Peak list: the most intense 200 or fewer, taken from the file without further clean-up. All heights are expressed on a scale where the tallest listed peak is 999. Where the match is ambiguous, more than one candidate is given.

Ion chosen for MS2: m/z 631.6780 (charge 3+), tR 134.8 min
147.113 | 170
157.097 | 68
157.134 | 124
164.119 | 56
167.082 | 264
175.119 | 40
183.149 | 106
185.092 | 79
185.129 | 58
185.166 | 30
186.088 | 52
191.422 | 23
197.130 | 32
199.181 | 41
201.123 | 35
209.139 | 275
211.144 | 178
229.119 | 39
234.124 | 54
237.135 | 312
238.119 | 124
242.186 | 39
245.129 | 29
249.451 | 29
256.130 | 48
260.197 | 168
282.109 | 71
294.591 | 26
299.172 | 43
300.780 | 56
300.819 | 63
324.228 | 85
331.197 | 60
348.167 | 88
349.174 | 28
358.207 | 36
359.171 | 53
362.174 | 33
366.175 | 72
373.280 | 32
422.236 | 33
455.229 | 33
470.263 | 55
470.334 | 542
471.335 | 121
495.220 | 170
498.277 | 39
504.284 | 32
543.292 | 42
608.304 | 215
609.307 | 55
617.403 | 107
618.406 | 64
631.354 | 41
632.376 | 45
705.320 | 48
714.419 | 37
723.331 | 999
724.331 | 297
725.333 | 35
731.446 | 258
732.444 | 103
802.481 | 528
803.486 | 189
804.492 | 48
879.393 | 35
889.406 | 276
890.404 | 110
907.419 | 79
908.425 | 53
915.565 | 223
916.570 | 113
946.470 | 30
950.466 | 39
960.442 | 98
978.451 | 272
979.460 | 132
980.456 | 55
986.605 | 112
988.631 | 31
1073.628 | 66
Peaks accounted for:
ion	m/z
y1	147.11
internal PS-CO	157.10
internal AL-CO	157.13
internal PS-H2O	167.08
internal PL-CO	183.15
internal PS	185.09
internal AL	185.13
internal AN	186.09
internal VE-CO	201.12
a2	209.14
internal PL	211.14
internal VE	229.12
b2	237.14
internal PSA-H2O	238.12
y2-H2O	242.19
internal FP	245.13
internal PSA	256.13
y2	260.20
internal LAN	299.17
internal PLL	324.23
b3-H2O	348.17
b3-H2O+i	349.17
internal NFP	359.17
b3	366.18
y3	373.28
y4	470.33
y4+i	471.34
b4	495.22
b5	608.30
b5+i	609.31
y5	617.40
y5+i	618.41
b6-H2O	705.32
y6-NH3	714.42
b6	723.33
b6+i	724.33
b6+2i	725.33
y6	731.45
y6+i	732.44
y7	802.48
y7+i	803.49
y7+2i	804.49
b8-H2O	889.41
b8-H2O+i	890.40
b8	907.42
b8+i	908.43
y8	915.57
y8+i	916.57
b9-H2O	960.44
b9	978.45
b9+i	979.46
b9+2i	980.46
y9	986.61
y10	1073.63
Peptide: HVEELDPSALANFPLLK - 99%
Modifications: none | Molecular formula: C87H137N21O26 | Calculated monoisotopic mass: 1892.0044 Da | Precursor error: +4.1 ppm | Cleavages seen: 15 of 16 | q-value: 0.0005 | Organism: Rattus norvegicus | Observed mass: 1892.012 Da | Peptide ends: one end was not made by the enzyme

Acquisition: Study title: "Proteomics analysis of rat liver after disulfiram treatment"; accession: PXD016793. In terms of species, the sample is from Rattus norvegicus. Conditions of this sample: strain: Sprague-Dawley; material: liver; treatment: disulfiram; dose: 100 mg/kg body weight; medium: standard diet; time: 12 weeks. Proteins were cut into peptides with trypsin. Fragmentation by HCD; spectra measured on Q Exactive.